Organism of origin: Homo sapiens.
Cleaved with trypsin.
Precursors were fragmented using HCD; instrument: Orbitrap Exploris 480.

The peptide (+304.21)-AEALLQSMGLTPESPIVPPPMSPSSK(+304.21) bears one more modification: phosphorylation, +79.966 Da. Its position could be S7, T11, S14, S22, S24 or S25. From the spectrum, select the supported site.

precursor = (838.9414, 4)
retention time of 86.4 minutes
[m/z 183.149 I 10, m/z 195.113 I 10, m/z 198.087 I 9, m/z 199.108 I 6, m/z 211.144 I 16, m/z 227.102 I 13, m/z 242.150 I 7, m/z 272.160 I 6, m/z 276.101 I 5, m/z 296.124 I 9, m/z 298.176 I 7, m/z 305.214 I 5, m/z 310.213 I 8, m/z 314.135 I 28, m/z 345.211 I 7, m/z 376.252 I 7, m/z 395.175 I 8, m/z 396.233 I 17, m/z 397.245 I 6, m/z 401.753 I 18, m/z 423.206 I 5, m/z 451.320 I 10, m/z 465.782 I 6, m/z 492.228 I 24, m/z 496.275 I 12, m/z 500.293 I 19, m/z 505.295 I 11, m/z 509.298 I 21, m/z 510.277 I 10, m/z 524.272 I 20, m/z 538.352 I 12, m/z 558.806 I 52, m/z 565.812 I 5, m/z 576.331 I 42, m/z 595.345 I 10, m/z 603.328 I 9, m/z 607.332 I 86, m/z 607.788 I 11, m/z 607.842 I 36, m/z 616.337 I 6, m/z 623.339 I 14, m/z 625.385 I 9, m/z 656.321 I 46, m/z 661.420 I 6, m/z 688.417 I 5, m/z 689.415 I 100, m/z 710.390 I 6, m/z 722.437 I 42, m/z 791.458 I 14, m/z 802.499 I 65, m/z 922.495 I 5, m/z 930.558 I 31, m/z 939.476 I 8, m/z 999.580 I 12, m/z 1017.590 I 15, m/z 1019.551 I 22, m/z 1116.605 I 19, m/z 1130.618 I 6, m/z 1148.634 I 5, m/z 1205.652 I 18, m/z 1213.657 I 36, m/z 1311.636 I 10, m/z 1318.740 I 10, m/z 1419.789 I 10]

The ions y3 at 625.385 and y4 at 722.437 fit S22 and not S24. On the basis of y2 at 538.352, y3 at 625.385 and y4 at 722.437, the site that fits is S22, not S25. The ion evidence from y8^2+ at 607.788, y9^2+ at 656.321 and y9 at 1311.636 matches a modified S22 and not a modification on S14. Result: site S22, (+304.21)-AEALLQSMGLTPESPIVPPPMS(+79.97)PSSK(+304.21).

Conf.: high, 99%
Peak assignments:
  183.149 int(PI-28)
  195.113 int(PP)
  199.108 int(TP)
  211.144 int(PI)
  227.102 int(PE)
  242.150 int(LQ)
  272.160 int(GLT)
  276.101 int(SMG)
  296.124 int(PES-18)
  298.176 int(SPI)
  305.214 intact tag
  310.213 int(PIV)
  314.135 int(PES)
  376.252 b1
  396.233 y5-98^2+
  397.245 int(SPIV)
  423.206 int(PPPM)
  451.320 y1
  505.295 b2
  510.277 y7-98^2+
  524.272 int(PESPI)
  538.352 y2
  558.806 y8-98^2+
  576.331 b3
  607.332 y9-98^2+
  607.788 y8^2+
  623.339 int(PESPIV)
  625.385 y3
  656.321 y9^2+
  661.420 a4
  689.415 b4
  722.437 y4
  791.458 y5-98
  802.499 b5
  922.495 y6-98
  930.558 b6
  999.580 b7-18
  1017.590 b7
  1019.551 y7-98
  1116.605 y8-98
  1130.618 b8-18
  1148.634 b8
  1205.652 b9
  1213.657 y9-98
  1311.636 y9
  1318.740 b10
  1419.789 b11